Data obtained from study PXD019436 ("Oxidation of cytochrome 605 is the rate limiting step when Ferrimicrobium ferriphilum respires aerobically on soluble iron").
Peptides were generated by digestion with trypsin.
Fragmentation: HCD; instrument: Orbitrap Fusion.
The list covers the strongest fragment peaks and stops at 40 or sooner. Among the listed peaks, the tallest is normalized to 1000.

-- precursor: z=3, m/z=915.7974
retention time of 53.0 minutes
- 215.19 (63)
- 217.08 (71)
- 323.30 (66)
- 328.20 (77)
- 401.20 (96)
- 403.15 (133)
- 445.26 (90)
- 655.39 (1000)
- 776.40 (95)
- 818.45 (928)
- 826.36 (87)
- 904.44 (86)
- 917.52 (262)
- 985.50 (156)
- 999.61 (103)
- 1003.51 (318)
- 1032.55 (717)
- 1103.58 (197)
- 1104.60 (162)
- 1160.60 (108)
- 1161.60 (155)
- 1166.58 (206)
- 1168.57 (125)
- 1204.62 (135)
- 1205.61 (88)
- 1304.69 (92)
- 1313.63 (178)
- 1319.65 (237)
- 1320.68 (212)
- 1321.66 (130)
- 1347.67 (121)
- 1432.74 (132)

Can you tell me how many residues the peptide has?
Peptide length = 26 residues.

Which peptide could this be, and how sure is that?
ILDTAFDAGVYFIDTADVYPLGGGVR (prob. 0.99)

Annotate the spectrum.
[(217.08, "internal DT"), (328.20, "y7++"), (401.20, "internal LDTA"), (403.15, "internal DTAD"), (445.26, "y5+"), (655.39, "y7+"), (818.45, "y8+"), (904.44, "b9+"), (917.52, "y9+"), (985.50, "y19++"), (1003.51, "b10+"), (1032.55, "y10+"), (1103.58, "y11+"), (1166.58, "b11+"), (1204.62, "y12+"), (1313.63, "b12+"), (1319.65, "y13+"), (1432.74, "y14+")]

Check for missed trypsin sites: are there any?
No missed cleavages.